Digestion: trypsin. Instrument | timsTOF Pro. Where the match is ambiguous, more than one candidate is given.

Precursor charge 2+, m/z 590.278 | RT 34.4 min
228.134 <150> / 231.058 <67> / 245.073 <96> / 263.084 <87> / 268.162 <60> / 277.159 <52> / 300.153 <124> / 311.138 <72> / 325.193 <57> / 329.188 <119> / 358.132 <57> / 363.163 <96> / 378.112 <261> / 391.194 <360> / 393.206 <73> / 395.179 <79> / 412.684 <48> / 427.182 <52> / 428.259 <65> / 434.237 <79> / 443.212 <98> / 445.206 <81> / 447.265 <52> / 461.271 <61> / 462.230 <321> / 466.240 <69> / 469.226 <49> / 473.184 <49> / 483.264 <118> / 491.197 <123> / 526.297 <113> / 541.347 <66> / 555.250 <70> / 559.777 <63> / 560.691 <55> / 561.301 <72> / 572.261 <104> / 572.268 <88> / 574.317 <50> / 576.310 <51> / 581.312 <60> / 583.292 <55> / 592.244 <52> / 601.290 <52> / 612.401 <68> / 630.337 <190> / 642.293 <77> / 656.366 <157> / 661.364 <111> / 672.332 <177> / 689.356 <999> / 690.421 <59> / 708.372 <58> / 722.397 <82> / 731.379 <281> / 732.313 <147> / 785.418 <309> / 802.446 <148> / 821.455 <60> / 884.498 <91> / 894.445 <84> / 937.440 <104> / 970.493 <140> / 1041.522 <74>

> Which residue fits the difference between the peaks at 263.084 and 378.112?
They sit 115.028 apart, and that matches aspartate (D) (residue mass 115.027).

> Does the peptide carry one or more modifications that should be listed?
None.

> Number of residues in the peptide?
Peptide length = 10 residues.

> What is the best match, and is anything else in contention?
#1 NIYAQVIDDE, confident

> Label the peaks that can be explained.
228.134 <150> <b2> / 231.058 <67> <internal DD> / 245.073 <96> <y2-H2O> / 263.084 <87> <y2> / 268.162 <60> <none> / 277.159 <52> <none> / 300.153 <124> <none> / 311.138 <72> <none> / 325.193 <57> <none> / 329.188 <119> <none> / 358.132 <57> <none> / 363.163 <96> <internal YAQ> / 378.112 <261> <y3> / 391.194 <360> <b3> / 393.206 <73> <none> / 395.179 <79> <none> / 412.684 <48> <none> / 427.182 <52> <none> / 428.259 <65> <none> / 434.237 <79> <a4> / 443.212 <98> <internal VIDD> / 445.206 <81> <b4-NH3> / 447.265 <52> <none> / 461.271 <61> <none> / 462.230 <321> <b4> / 466.240 <69> <none> / 469.226 <49> <none> / 473.184 <49> <y4-H2O> / 483.264 <118> <none> / 491.197 <123> <y4> / 526.297 <113> <none> / 541.347 <66> <none> / 555.250 <70> <none> / 559.777 <63> <none> / 560.691 <55> <none> / 561.301 <72> <none> / 572.261 <104> <y5-H2O> / 572.268 <88> <b5-H2O> / 574.317 <50> <none> / 576.310 <51> <none> / 581.312 <60> <none> / 583.292 <55> <none> / 592.244 <52> <none> / 601.290 <52> <none> / 612.401 <68> <none> / 630.337 <190> <none> / 642.293 <77> <none> / 656.366 <157> <none> / 661.364 <111> <a6> / 672.332 <177> <b6-NH3> / 689.356 <999> <b6> / 690.421 <59> <none> / 708.372 <58> <none> / 722.397 <82> <none> / 731.379 <281> <none> / 732.313 <147> <none> / 785.418 <309> <b7-NH3> / 802.446 <148> <b7> / 821.455 <60> <none> / 884.498 <91> <none> / 894.445 <84> <none> / 937.440 <104> <none> / 970.493 <140> <none> / 1041.522 <74> <none>